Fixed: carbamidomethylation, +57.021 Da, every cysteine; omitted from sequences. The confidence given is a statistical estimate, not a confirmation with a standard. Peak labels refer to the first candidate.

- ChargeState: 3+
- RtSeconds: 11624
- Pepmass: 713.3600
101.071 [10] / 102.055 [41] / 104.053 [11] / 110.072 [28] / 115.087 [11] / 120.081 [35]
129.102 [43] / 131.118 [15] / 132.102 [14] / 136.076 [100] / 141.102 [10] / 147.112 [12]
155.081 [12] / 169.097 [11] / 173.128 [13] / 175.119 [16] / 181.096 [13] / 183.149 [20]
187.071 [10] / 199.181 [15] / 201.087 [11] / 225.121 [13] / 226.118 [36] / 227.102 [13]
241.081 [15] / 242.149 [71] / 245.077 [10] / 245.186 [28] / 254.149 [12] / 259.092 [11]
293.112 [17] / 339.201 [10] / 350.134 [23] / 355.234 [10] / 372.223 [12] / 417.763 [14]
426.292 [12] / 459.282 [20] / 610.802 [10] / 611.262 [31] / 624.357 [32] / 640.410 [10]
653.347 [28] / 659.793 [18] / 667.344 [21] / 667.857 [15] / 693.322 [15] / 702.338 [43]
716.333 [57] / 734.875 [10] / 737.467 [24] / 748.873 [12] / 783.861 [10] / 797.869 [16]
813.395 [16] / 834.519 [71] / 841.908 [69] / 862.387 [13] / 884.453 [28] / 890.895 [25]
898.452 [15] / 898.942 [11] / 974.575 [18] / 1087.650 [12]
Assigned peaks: 102.055 is immonium E | 132.102 is y1+ | 136.076 is immonium Y | 245.186 is y2+ | 350.134 is int YEG | 426.292 is b3+ | 610.802 is b11-H3PO4++ | 611.262 is b10++ | 624.357 is b5-H3PO4+ | 659.793 is b11++ | 667.344 is b12-H3PO4++ | 716.333 is b12++ | 748.873 is b13-H3PO4++ | 797.869 is b13++ | 813.395 is b14-H3PO4++ | 841.908 is b15-H3PO4++ | 862.387 is b14++ | 890.895 is b15++ | 898.452 is b16-H3PO4++
Candidate peptides:
- LRRES[Phospho]PESEGPIYEGLIL [80%]
- LRRESPES[Phospho]EGPIYEGLIL [15%]
Same sequence; the site is what is uncertain.
Source protein: Vacuolar protein sorting-associated protein 35 (VPS35, Q96QK1); Location: 779-796

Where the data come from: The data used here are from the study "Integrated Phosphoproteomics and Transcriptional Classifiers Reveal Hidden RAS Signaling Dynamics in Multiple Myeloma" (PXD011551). Sample from Homo sapiens. Experimental condition: health: multiple myeloma; strain: AMO-1; extract: phosphopeptide enrichment (Fe3+-IMAC). The proteins underwent trypsin digestion. Data were collected with HCD fragmentation on Q Exactive Plus.